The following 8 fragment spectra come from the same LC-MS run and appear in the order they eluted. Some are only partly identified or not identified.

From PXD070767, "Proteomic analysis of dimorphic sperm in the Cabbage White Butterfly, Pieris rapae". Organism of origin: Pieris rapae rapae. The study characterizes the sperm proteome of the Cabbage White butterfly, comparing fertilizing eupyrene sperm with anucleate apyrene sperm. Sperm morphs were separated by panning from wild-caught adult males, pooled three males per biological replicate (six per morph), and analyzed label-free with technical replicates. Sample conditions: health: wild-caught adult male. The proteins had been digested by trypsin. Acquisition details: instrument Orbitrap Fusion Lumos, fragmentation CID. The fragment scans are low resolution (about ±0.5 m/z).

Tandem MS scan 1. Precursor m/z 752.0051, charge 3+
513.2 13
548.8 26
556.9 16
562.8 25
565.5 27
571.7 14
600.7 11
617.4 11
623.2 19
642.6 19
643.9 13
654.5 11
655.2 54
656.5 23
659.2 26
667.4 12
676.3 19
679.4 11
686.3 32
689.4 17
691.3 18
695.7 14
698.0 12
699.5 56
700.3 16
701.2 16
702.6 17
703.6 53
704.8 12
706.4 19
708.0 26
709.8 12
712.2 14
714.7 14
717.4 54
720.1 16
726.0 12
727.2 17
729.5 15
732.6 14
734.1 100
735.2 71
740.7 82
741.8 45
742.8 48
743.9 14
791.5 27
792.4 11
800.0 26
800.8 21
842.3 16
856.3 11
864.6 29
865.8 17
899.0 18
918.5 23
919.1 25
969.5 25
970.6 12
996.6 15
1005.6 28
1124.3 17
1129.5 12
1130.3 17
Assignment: AEAHDNLC[+57.0215]NVC[+57.0215]NVTPQDAPK isolated at M+1
Estimated probability: 0.40
Measured neutral mass: 2252.993 Da (M+1 peak)
Ions assigned:
513.2 13 unknown
548.8 26 unknown
556.9 16 unknown
562.8 25 b_10²⁺
565.5 27 y_10²⁺
571.7 14 unknown
600.7 11 unknown
617.4 11 unknown
623.2 19 unknown
642.6 19 unknown
643.9 13 unknown
654.5 11 unknown
655.2 54 y_6
656.5 23 unknown
659.2 26 unknown
667.4 12 unknown
676.3 19 unknown
679.4 11 unknown
686.3 32 unknown
689.4 17 unknown
691.3 18 unknown
695.7 14 unknown
698.0 12 unknown
699.5 56 b_12²⁺
700.3 16 unknown
701.2 16 unknown
702.6 17 unknown
703.6 53 unknown
704.8 12 unknown
706.4 19 unknown
708.0 26 unknown
709.8 12 unknown
712.2 14 unknown
714.7 14 unknown
717.4 54 unknown
720.1 16 unknown
726.0 12 unknown
727.2 17 unknown
729.5 15 unknown
732.6 14 unknown
734.1 100 unknown
735.2 71 unknown
740.7 82 unknown
741.8 45 unknown
742.8 48 unknown
743.9 14 unknown
791.5 27 unknown
792.4 11 unknown
800.0 26 unknown
800.8 21 unknown
842.3 16 unknown
856.3 11 unknown
864.6 29 unknown
865.8 17 unknown
899.0 18 unknown
918.5 23 unknown
919.1 25 unknown
969.5 25 y_9
970.6 12 y_9 iso1
996.6 15 unknown
1005.6 28 b_18²⁺
1124.3 17 unknown
1129.5 12 y_10
1130.3 17 unknown

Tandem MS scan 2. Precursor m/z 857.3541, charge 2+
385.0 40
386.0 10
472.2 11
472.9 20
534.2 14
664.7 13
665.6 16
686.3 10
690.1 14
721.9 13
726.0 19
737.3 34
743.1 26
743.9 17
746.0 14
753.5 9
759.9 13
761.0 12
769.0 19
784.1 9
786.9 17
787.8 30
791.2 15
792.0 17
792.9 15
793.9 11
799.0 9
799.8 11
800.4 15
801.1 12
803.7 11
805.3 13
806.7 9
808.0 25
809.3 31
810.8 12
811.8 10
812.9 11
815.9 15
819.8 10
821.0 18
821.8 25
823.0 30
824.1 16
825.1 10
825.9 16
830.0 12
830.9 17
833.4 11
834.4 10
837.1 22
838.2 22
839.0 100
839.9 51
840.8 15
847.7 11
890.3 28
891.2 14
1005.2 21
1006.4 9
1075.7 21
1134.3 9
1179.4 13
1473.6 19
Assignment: DFQSTEDPC[+57.0215]VC[+57.0215]GAAR isolated at M+1
Estimated probability: 0.90
Mods: carbamidomethylation on C9 and carbamidomethylation on C11; Measured neutral mass: 1712.694 Da (M+1 peak); Residues whose order the peaks leave open: D1-T5, P8-V10, C11-R15
Ions assigned:
385.0 40 unknown
386.0 10 unknown
472.2 11 unknown
472.9 20 unknown
534.2 14 y_5
664.7 13 unknown
665.6 16 unknown
686.3 10 unknown
690.1 14 b_6-H2O
721.9 13 unknown
726.0 19 unknown
737.3 34 unknown
743.1 26 unknown
743.9 17 unknown
746.0 14 unknown
753.5 9 unknown
759.9 13 unknown
761.0 12 unknown
769.0 19 unknown
784.1 9 unknown
786.9 17 unknown
787.8 30 unknown
791.2 15 unknown
792.0 17 unknown
792.9 15 unknown
793.9 11 unknown
799.0 9 unknown
799.8 11 unknown
800.4 15 unknown
801.1 12 unknown
803.7 11 unknown
805.3 13 unknown
806.7 9 unknown
808.0 25 unknown
809.3 31 unknown
810.8 12 unknown
811.8 10 unknown
812.9 11 unknown
815.9 15 unknown
819.8 10 unknown
821.0 18 unknown
821.8 25 unknown
823.0 30 unknown
824.1 16 unknown
825.1 10 unknown
825.9 16 unknown
830.0 12 unknown
830.9 17 unknown
833.4 11 unknown
834.4 10 unknown
837.1 22 unknown
838.2 22 unknown
839.0 100 unknown
839.9 51 unknown
840.8 15 unknown
847.7 11 precursor-H2O²⁺
890.3 28 y_8
891.2 14 y_8 iso1
1005.2 21 y_9
1006.4 9 y_9 iso1
1075.7 21 unknown
1134.3 9 y_10
1179.4 13 b_10
1473.6 19 unknown

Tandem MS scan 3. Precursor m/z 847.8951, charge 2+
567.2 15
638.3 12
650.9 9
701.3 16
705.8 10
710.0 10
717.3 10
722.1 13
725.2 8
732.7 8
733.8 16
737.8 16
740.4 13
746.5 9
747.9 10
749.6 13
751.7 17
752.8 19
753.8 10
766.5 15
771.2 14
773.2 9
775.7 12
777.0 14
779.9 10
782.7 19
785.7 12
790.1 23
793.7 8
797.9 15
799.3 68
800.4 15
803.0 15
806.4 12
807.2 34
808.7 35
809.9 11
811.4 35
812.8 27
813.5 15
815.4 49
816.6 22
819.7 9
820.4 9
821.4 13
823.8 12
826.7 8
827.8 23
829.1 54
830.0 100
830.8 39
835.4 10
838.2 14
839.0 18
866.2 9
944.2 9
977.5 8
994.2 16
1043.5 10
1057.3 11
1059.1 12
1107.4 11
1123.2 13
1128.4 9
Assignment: unidentified
Measured neutral mass: 1693.776 Da

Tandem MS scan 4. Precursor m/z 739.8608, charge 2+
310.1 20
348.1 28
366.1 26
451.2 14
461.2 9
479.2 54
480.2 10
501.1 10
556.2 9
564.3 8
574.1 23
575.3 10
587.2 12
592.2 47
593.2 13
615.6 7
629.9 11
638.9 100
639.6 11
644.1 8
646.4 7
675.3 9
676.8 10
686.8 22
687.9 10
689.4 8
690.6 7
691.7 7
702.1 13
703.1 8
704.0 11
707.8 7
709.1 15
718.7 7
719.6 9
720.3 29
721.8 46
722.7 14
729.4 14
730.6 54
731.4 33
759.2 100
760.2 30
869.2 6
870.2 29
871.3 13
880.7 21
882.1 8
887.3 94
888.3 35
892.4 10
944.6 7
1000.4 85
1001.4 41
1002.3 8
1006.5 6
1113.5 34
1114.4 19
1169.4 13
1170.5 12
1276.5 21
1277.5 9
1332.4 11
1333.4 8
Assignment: TTYIIQN[+0.9840]GNYYK
Estimated probability: 0.98
Mods: deamidation on N7; Measured neutral mass: 1477.707 Da; Residues whose order the peaks leave open: none
Ions assigned:
310.1 20 y_2
348.1 28 b_3-H2O
366.1 26 b_3
451.2 14 a_4
461.2 9 b_4-H2O
479.2 54 b_4
480.2 10 b_4 iso1
501.1 10 unknown
556.2 9 unknown
564.3 8 a_5
574.1 23 unknown
575.3 10 unknown
587.2 12 y_4
592.2 47 b_5
593.2 13 b_5 iso1
615.6 7 unknown
629.9 11 unknown
638.9 100 y_10²⁺
639.6 11 unknown
644.1 8 y_5
646.4 7 unknown
675.3 9 unknown
676.8 10 unknown
686.8 22 unknown
687.9 10 unknown
689.4 8 y_11²⁺
690.6 7 unknown
691.7 7 unknown
702.1 13 unknown
703.1 8 unknown
704.0 11 unknown
707.8 7 unknown
709.1 15 unknown
718.7 7 unknown
719.6 9 unknown
720.3 29 b_6
721.8 46 unknown
722.7 14 unknown
729.4 14 unknown
730.6 54 precursor-H2O²⁺
731.4 33 unknown
759.2 100 y_6
760.2 30 y_6 iso1
869.2 6 unknown
870.2 29 unknown
871.3 13 unknown
880.7 21 unknown
882.1 8 unknown
887.3 94 y_7
888.3 35 y_7 iso1
892.4 10 b_8
944.6 7 unknown
1000.4 85 y_8
1001.4 41 y_8 iso1
1002.3 8 unknown
1006.5 6 b_9
1113.5 34 y_9
1114.4 19 y_9 iso1
1169.4 13 b_10
1170.5 12 b_10 iso1
1276.5 21 y_10
1277.5 9 y_10 iso1
1332.4 11 b_11
1333.4 8 b_11 iso1

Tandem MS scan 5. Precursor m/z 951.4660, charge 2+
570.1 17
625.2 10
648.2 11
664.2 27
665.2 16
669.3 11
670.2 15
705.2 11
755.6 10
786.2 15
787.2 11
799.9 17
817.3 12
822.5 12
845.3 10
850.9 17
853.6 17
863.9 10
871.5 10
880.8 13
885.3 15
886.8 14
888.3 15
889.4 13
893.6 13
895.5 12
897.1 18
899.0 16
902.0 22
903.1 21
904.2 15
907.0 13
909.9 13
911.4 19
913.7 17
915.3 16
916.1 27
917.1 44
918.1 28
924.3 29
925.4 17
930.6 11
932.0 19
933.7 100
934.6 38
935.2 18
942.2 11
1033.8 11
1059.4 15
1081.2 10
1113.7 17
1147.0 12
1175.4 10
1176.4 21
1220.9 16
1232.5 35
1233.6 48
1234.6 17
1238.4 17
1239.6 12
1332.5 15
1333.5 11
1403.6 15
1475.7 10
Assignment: C[+57.0215]PAVAAVGPTEALPDYN[+0.9840]R
Estimated probability: 0.30
Other contenders: C[+57.0215]PAVAAVGPTEALPDYNR isolated at M+1 0.10
Measured neutral mass: 1900.917 Da
Ions assigned, taking the likeliest candidate:
570.1 17 b_6
625.2 10 unknown
648.2 11 y_5-NH3
664.2 27 unknown
665.2 16 unknown
669.3 11 b_7
670.2 15 unknown
705.2 11 unknown
755.6 10 unknown
786.2 15 unknown
787.2 11 unknown
799.9 17 unknown
817.3 12 unknown
822.5 12 unknown
845.3 10 unknown
850.9 17 unknown
853.6 17 unknown
863.9 10 unknown
871.5 10 y_17²⁺
880.8 13 unknown
885.3 15 unknown
886.8 14 unknown
888.3 15 unknown
889.4 13 unknown
893.6 13 unknown
895.5 12 unknown
897.1 18 unknown
899.0 16 unknown
902.0 22 unknown
903.1 21 unknown
904.2 15 unknown
907.0 13 unknown
909.9 13 unknown
911.4 19 unknown
913.7 17 unknown
915.3 16 unknown
916.1 27 unknown
917.1 44 unknown
918.1 28 unknown
924.3 29 b_10
925.4 17 b_10 iso1
930.6 11 unknown
932.0 19 unknown
933.7 100 unknown
934.6 38 unknown
935.2 18 unknown
942.2 11 precursor-H2O²⁺
1033.8 11 unknown
1059.4 15 unknown
1081.2 10 unknown
1113.7 17 unknown
1147.0 12 unknown
1175.4 10 unknown
1176.4 21 y_10
1220.9 16 unknown
1232.5 35 unknown
1233.6 48 y_11
1234.6 17 y_11 iso1
1238.4 17 unknown
1239.6 12 unknown
1332.5 15 y_12
1333.5 11 y_12 iso1
1403.6 15 y_13
1475.7 10 unknown

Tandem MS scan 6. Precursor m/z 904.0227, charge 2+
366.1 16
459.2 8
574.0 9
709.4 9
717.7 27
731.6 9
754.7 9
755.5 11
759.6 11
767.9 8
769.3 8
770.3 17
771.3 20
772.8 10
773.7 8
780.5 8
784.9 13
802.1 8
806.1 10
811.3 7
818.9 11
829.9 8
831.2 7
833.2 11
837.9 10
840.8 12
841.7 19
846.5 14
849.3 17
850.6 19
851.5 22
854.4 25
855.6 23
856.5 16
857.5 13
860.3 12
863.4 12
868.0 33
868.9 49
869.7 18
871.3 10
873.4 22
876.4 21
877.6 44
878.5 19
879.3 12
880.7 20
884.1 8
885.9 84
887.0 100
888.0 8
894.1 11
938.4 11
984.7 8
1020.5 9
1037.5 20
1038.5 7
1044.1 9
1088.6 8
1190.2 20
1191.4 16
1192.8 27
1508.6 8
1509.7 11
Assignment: VAKPTLSQIVPVN[+0.9840]GNLR
Estimated probability: 0.75
Measured neutral mass: 1806.031 Da
Ions assigned:
366.1 16 unknown
459.2 8 y_4
574.0 9 y_5
709.4 9 unknown
717.7 27 unknown
731.6 9 unknown
754.7 9 unknown
755.5 11 unknown
759.6 11 unknown
767.9 8 unknown
769.3 8 unknown
770.3 17 y_7
771.3 20 unknown
772.8 10 unknown
773.7 8 unknown
780.5 8 unknown
784.9 13 unknown
802.1 8 unknown
806.1 10 unknown
811.3 7 unknown
818.9 11 y_15²⁺
829.9 8 unknown
831.2 7 unknown
833.2 11 unknown
837.9 10 unknown
840.8 12 unknown
841.7 19 unknown
846.5 14 unknown
849.3 17 unknown
850.6 19 unknown
851.5 22 unknown
854.4 25 y_16²⁺
855.6 23 unknown
856.5 16 unknown
857.5 13 unknown
860.3 12 unknown
863.4 12 unknown
868.0 33 unknown
868.9 49 unknown
869.7 18 unknown
871.3 10 unknown
873.4 22 unknown
876.4 21 unknown
877.6 44 unknown
878.5 19 unknown
879.3 12 unknown
880.7 20 unknown
884.1 8 unknown
885.9 84 unknown
887.0 100 unknown
888.0 8 unknown
894.1 11 unknown
938.4 11 b_9
984.7 8 unknown
1020.5 9 b_10-NH3
1037.5 20 b_10
1038.5 7 b_10 iso1
1044.1 9 unknown
1088.6 8 unknown
1190.2 20 unknown
1191.4 16 unknown
1192.8 27 unknown
1508.6 8 y_14
1509.7 11 unknown

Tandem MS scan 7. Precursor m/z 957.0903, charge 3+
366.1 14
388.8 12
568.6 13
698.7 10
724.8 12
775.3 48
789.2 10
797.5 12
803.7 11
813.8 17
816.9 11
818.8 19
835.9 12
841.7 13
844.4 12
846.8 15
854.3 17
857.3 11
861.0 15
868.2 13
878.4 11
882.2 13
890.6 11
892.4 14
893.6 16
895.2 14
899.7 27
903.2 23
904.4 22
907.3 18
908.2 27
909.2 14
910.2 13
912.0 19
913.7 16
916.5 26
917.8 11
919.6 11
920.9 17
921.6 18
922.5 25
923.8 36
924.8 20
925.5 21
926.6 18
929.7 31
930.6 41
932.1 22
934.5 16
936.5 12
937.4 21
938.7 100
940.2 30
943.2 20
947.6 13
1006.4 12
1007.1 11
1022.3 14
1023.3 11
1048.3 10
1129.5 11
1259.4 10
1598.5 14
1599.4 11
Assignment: LGEYNTETNPDC[+57.0215]QLQVC[+57.0215]APPYQDR isolated at M+1
Estimated probability: 0.60
Measured neutral mass: 2868.249 Da (M+1 peak)
Ions assigned:
366.1 14 unknown
388.8 12 unknown
568.6 13 unknown
698.7 10 unknown
724.8 12 unknown
775.3 48 y_6
789.2 10 unknown
797.5 12 unknown
803.7 11 unknown
813.8 17 unknown
816.9 11 unknown
818.8 19 b_14²⁺
835.9 12 unknown
841.7 13 unknown
844.4 12 unknown
846.8 15 unknown
854.3 17 unknown
857.3 11 unknown
861.0 15 unknown
868.2 13 unknown
878.4 11 unknown
882.2 13 unknown
890.6 11 unknown
892.4 14 unknown
893.6 16 unknown
895.2 14 unknown
899.7 27 unknown
903.2 23 unknown
904.4 22 unknown
907.3 18 unknown
908.2 27 b_8
909.2 14 b_8 iso1
910.2 13 unknown
912.0 19 unknown
913.7 16 unknown
916.5 26 unknown
917.8 11 unknown
919.6 11 unknown
920.9 17 unknown
921.6 18 unknown
922.5 25 unknown
923.8 36 y_15²⁺
924.8 20 unknown
925.5 21 unknown
926.6 18 unknown
929.7 31 unknown
930.6 41 unknown
932.1 22 b_16²⁺
934.5 16 unknown
936.5 12 unknown
937.4 21 unknown
938.7 100 unknown
940.2 30 unknown
943.2 20 unknown
947.6 13 unknown
1006.4 12 y_8
1007.1 11 unknown
1022.3 14 unknown
1023.3 11 unknown
1048.3 10 unknown
1129.5 11 unknown
1259.4 10 unknown
1598.5 14 unknown
1599.4 11 unknown

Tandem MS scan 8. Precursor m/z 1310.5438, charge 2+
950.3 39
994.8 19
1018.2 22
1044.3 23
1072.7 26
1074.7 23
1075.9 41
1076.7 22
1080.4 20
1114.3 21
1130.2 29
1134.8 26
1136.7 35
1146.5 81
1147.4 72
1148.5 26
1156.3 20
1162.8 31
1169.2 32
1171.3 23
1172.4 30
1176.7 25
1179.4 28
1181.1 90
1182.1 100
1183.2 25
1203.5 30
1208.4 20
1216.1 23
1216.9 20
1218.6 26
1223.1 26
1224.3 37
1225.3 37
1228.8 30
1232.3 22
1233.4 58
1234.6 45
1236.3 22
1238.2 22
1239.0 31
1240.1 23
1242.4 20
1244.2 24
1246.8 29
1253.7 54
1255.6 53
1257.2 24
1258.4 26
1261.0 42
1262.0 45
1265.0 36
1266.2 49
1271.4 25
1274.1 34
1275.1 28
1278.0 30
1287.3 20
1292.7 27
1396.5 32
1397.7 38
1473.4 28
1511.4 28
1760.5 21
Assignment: EEPIC[+57.0215]AC[+57.0215]TFDYSPVC[+57.0215]GTDGQGQK isolated at M+1
Estimated probability: 0.90
Mods: carbamidomethylation on C5, carbamidomethylation on C7 and carbamidomethylation on C15; Measured neutral mass: 2619.073 Da (M+1 peak); Residues whose order the peaks leave open: P3-I4, C5-F9, P13-V14, C15-K23
Ions assigned:
950.3 39 y_9
994.8 19 unknown
1018.2 22 unknown
1044.3 23 unknown
1072.7 26 unknown
1074.7 23 unknown
1075.9 41 y_19²⁺
1076.7 22 unknown
1080.4 20 a_9
1114.3 21 unknown
1130.2 29 unknown
1134.8 26 unknown
1136.7 35 unknown
1146.5 81 y_11
1147.4 72 y_11 iso1
1148.5 26 unknown
1156.3 20 unknown
1162.8 31 unknown
1169.2 32 unknown
1171.3 23 unknown
1172.4 30 unknown
1176.7 25 unknown
1179.4 28 unknown
1181.1 90 y_21²⁺
1182.1 100 unknown
1183.2 25 unknown
1203.5 30 unknown
1208.4 20 unknown
1216.1 23 unknown
1216.9 20 unknown
1218.6 26 unknown
1223.1 26 unknown
1224.3 37 unknown
1225.3 37 unknown
1228.8 30 unknown
1232.3 22 unknown
1233.4 58 y_12
1234.6 45 y_12 iso1
1236.3 22 unknown
1238.2 22 unknown
1239.0 31 unknown
1240.1 23 unknown
1242.4 20 unknown
1244.2 24 unknown
1246.8 29 unknown
1253.7 54 unknown
1255.6 53 unknown
1257.2 24 unknown
1258.4 26 unknown
1261.0 42 unknown
1262.0 45 unknown
1265.0 36 unknown
1266.2 49 unknown
1271.4 25 unknown
1274.1 34 unknown
1275.1 28 unknown
1278.0 30 unknown
1287.3 20 unknown
1292.7 27 unknown
1396.5 32 y_13
1397.7 38 unknown
1473.4 28 b_12
1511.4 28 y_14
1760.5 21 unknown